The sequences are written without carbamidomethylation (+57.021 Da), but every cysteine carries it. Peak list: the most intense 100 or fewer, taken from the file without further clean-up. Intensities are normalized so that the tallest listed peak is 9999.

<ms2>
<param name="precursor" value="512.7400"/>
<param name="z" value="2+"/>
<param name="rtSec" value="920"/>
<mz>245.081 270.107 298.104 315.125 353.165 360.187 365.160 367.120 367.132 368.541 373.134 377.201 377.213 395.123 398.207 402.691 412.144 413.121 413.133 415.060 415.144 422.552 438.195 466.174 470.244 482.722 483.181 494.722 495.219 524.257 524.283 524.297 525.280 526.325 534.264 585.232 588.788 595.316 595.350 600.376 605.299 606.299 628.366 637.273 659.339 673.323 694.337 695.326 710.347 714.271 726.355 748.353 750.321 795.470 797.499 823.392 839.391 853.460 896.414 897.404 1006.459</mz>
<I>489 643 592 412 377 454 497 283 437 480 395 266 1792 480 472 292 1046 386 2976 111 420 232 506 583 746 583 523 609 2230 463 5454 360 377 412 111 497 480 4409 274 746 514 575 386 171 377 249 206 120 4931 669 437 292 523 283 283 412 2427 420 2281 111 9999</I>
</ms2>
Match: QGEDAFTTR
Assignment confidence: high
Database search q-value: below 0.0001
Explained peaks: 524.283 (y4), 710.347 (y6), 595.316 (y5), 413.133 (b4-NH3), 839.391 (y7), 896.414 (y8), 377.213 (y3), 412.144 (b4-H2O), 298.104 (b3-NH3), 483.181 (b5-H2O), 360.187 (y3-NH3), 315.125 (b3), 373.134 (int. GEDA)

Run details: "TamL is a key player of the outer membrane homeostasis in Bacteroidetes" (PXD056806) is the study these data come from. Species: Flavobacterium johnsoniae. Proteins were digested with trypsin. MS used: timsTOF Pro.